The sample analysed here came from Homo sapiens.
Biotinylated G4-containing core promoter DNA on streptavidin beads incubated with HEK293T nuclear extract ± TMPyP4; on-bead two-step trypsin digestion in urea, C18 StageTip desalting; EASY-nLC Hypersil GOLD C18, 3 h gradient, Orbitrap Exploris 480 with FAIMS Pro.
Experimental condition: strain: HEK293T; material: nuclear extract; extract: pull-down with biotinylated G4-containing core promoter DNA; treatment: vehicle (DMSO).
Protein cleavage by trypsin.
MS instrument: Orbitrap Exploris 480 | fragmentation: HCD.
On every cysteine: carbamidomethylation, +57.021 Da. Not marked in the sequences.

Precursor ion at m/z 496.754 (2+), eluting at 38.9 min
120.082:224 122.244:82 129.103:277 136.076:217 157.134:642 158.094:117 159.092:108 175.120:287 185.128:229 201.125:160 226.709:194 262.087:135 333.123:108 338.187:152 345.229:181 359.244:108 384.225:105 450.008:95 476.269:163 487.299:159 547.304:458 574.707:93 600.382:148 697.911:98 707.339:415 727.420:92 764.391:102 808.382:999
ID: AITCAMGIR (99%)
Formula: C40H73N13O12S2 | Theoretical neutral mass: 991.4943 Da | Share of listed intensity explained: 61% | Bonds covered: 6 of 8 | From protein: FACT complex subunit SPT16 (SUPT16H, Q9Y5B9) | Residues: 270-278 | Termini: one end was not made by the enzyme
Assignments: 157.134 a(2); 158.094 y(1)-NH3; 175.120 y(1); 185.128 b(2); 262.087 internal TC; 333.123 internal TCA; 345.229 y(3); 476.269 y(4); 547.304 y(5); 707.339 y(6); 808.382 y(7)